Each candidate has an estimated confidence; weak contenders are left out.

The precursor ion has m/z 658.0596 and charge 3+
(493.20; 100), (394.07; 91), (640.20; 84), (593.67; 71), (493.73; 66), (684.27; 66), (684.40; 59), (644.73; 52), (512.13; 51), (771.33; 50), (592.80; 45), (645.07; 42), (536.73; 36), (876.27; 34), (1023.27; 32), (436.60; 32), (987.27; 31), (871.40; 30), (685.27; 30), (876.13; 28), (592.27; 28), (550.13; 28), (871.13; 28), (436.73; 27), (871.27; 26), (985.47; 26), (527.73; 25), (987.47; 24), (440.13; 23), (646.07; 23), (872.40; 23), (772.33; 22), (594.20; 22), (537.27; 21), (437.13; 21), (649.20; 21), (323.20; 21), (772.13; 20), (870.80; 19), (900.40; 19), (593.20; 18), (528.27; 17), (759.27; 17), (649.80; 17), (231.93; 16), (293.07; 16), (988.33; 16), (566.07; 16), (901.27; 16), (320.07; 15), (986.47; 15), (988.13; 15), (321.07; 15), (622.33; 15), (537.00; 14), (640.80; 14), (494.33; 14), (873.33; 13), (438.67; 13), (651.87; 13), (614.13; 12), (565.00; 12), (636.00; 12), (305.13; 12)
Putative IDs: {"[TMTpro]-IILDLISESPIK[Glutaryl]GR": "40%"}
Neutral mass: 1971.157 Da
Marked peaks:
mz,ion
231.93,y2
536.73,b7 2+
636.00,b9-H2O 2+
644.73,b9 2+
684.27,y5
759.27,b4
771.33,y6
871.40,b12 2+
900.40,y7
985.47,b6
986.47,b6 13C
987.27,y8

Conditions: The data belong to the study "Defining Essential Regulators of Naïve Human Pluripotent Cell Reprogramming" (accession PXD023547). Source organism: Homo sapiens. Recorded for this sample: material: pluripotent stem cell chromatin; extract: anti-PCGF3+5 chromatin immunoprecipitation (RIME). For digestion, trypsin was used. Spectra were recorded on Orbitrap Fusion Lumos using CID fragmentation. Fragment masses are of low resolution, good to about 0.5 m/z.